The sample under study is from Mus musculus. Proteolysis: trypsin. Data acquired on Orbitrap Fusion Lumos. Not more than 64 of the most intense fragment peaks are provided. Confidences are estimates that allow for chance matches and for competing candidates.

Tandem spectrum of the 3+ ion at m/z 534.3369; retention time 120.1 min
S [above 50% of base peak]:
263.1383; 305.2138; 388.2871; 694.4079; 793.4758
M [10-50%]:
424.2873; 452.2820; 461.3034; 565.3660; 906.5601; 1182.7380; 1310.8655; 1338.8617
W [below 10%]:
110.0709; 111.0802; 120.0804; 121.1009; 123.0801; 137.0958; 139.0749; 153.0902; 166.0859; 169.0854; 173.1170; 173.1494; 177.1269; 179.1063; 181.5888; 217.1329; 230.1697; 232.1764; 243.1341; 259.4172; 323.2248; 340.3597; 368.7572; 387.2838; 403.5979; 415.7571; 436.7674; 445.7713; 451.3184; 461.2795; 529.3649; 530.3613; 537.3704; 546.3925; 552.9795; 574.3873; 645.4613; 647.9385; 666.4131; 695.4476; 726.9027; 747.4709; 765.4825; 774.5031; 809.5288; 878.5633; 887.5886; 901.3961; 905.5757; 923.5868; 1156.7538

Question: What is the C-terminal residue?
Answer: It is phenylalanine (F).

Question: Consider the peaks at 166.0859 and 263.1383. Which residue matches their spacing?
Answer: The gap equals 97.0524 and corresponds to proline (P), which has a residue mass of 97.0528.

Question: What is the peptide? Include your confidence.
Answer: [+304.2071]-FLEVIK[+304.2071]PF
Confidence: 99%

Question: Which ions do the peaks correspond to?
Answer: 166.0859 is y1 +F, 263.1383 is y2 +P, 452.2820 is b1 +[+304.2071]-F, 565.3660 is b2 +L, 694.4079 is b3 +E, 793.4758 is b4 +V, 906.5601 is b5 +I, 1338.8617 is b6 +K[+304.2071], 424.2873 is a1, 537.3704 is a2, 666.4131 is a3, 765.4825 is a4, 878.5633 is a5, 1310.8655 is a6, 243.1341 is LE internal, 530.3613 is K[+304.2071]P internal, 546.3925 is IK[+304.2071] internal, 645.4613 is VIK[+304.2071] internal, 774.5031 is EVIK[+304.2071] internal, 120.0804 is F immonium, 305.2138 is whole tag